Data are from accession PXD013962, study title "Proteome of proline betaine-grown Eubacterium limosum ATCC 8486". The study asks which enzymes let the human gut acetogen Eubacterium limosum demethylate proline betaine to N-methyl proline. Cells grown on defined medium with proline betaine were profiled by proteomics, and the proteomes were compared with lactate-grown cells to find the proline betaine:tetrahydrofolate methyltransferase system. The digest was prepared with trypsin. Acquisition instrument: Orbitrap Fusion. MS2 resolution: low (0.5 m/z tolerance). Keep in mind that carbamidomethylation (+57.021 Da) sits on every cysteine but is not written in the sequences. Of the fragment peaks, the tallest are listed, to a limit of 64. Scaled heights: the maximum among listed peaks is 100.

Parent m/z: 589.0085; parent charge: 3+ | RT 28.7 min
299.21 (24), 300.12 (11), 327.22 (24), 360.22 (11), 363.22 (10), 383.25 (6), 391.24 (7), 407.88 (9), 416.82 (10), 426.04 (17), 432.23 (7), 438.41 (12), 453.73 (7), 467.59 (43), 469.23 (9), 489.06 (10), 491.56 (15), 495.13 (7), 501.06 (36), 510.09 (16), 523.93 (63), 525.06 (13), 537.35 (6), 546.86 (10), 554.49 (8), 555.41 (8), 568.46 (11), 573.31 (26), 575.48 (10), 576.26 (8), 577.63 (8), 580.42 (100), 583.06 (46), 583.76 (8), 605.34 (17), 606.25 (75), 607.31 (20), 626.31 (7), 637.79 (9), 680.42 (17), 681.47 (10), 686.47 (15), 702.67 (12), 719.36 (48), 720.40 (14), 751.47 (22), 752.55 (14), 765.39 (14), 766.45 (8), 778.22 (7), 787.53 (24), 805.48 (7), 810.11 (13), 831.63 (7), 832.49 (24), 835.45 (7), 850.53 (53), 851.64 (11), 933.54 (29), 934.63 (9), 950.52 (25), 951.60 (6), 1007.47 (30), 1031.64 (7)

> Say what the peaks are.
y6++ (360.22), b7++ (383.25), y7++ (416.82), b8++ (432.23), b4 (438.41), b9++ (467.59), y9++ (501.06), b10++ (523.93), b5 (537.35), b11++ (580.42), prec-H2O+++ (583.06), y5 (606.25), y5 isotope (607.31), b12++ (637.79), b13++ (702.67), y6 (719.36), y6 isotope (720.40), b7 (765.39), b7 isotope (766.45), b15++ (810.11), y7 (832.49), b9 (933.54), b9 isotope (934.63)

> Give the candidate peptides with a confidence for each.
VIKPVIDPALLDENTK (very high)

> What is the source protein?
S-adenosylmethionine synthase (metK, A0AAC9QVN8), residues 217 to 232.